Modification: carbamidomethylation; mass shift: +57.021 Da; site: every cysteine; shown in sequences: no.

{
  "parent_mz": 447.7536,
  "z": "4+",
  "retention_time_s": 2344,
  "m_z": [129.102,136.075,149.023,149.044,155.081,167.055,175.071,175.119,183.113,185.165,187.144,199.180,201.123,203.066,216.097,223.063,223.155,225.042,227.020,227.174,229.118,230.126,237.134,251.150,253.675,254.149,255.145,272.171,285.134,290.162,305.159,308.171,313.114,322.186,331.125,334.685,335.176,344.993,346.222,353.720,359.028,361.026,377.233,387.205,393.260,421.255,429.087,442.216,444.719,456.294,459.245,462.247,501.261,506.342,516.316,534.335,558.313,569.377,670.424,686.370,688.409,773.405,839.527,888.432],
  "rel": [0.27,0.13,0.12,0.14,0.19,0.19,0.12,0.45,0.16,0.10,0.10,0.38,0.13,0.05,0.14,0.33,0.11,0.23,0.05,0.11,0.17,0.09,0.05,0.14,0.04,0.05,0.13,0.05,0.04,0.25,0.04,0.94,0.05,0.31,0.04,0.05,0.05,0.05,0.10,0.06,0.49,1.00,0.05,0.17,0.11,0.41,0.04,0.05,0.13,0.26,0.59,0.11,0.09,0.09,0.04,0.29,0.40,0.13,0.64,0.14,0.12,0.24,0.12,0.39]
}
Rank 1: GLHILPGVIDSQVHFR
Estimated probability: 99%
PTMs: none; Formula: C82H130N24O21; Monoisotopic mass: 1786.9842 Da; Matched intensity: 58%; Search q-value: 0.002; Order not shown by the fragments: G1-H3, P6-G7
Fragment matches: y1 = 175.119 | y2 = 322.186 | y3 = 459.245 | y3^2 = 230.126 | y4 = 558.313 | y5 = 686.370 | y6 = 773.405 | y6^2 = 387.205 | y7 = 888.432 | y7^2 = 444.719 | y8^2 = 501.261 | b3 = 308.171 | b4 = 421.255 | b5 = 534.335 | b7 = 688.409 | y2-17 = 305.159 | y3-17 = 442.216 | y5-17^2 = 335.176 | b3-18 = 290.162 | a4 = 393.260 | a5 = 506.342 | internal PG = 155.081 | internal DS-28 = 175.071 | internal IL-28 = 199.180 | internal ID-28 = 201.123 | internal DS = 203.066 | internal SQ = 216.097 | internal LH-28 = 223.155 | internal IL = 227.174 | internal ID = 229.118 | internal VH = 237.134 | internal LH = 251.150 | internal PGV = 254.149 | internal HF = 285.134 | internal DSQ-18 = 313.114 | internal DSQ = 331.125

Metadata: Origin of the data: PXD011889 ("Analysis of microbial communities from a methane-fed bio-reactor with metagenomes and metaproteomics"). Microbial communities from a methane-fed bioreactor using selenate as the electron acceptor were studied to link community members to methane oxidation and selenate reduction. Metagenomes from biological replicates served as the protein database for metaproteomic detection of expressed proteins. The peptides result from digestion with trypsin. The mass spectrometer used was Q Exactive Plus, with HCD as the fragmentation method.